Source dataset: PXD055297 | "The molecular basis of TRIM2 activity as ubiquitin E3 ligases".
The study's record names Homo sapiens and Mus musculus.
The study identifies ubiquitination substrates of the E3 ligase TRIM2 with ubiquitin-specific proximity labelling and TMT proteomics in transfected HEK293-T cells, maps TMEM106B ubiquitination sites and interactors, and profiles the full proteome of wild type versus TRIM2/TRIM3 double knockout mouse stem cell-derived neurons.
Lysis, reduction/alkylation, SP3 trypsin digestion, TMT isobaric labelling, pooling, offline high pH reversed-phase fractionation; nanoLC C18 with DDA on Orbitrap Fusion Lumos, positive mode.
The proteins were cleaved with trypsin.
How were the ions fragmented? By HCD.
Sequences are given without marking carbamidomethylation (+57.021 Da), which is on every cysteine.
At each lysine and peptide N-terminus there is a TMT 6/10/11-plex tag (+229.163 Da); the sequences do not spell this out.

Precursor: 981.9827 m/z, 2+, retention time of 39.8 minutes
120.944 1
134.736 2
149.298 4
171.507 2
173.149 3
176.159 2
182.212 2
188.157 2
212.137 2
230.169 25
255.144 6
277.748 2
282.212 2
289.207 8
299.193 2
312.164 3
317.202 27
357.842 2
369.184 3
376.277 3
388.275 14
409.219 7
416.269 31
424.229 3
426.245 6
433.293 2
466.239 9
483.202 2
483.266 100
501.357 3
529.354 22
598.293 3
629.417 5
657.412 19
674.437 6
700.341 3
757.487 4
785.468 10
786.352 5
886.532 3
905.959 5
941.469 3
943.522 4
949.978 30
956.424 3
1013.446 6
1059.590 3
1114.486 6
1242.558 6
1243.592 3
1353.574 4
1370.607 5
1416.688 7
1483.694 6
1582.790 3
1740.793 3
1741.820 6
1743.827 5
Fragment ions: y_4 (426.245), y_5 (483.266), y_6 (598.293), b_1 (317.202), b_2 (416.269), b_3 (529.354), b_4 (657.412), b_5 (785.468), y_2-NH3 (255.144), y_3-NH3 (312.164), y_4-NH3 (409.219), y_5-NH3 (466.239), y_10-CH4SO (956.424), y_11-CH4SO (1013.446), y_12-CH4SO (1114.486), y_13-CH4SO (1242.558), y_14-CH4SO (1370.607), y_15-CH4SO (1483.694), b_12-CH4SO (1416.688), a_1 (289.207), a_2 (388.275), a_3 (501.357), a_4 (629.417), p-CH4SO^2+ (949.978), cleaved tag (230.169)
Top candidate: SVLQQTGGSM(ox)MDGPGPR (medium); alternatively SVLQQTGGSMM(ox)DGPGPR (very low)
Protein: Serine/arginine repetitive matrix protein 2 (Srrm2, Q8BTI8) | Protein positions: 2099-2115 | Protein's organism: Mus musculus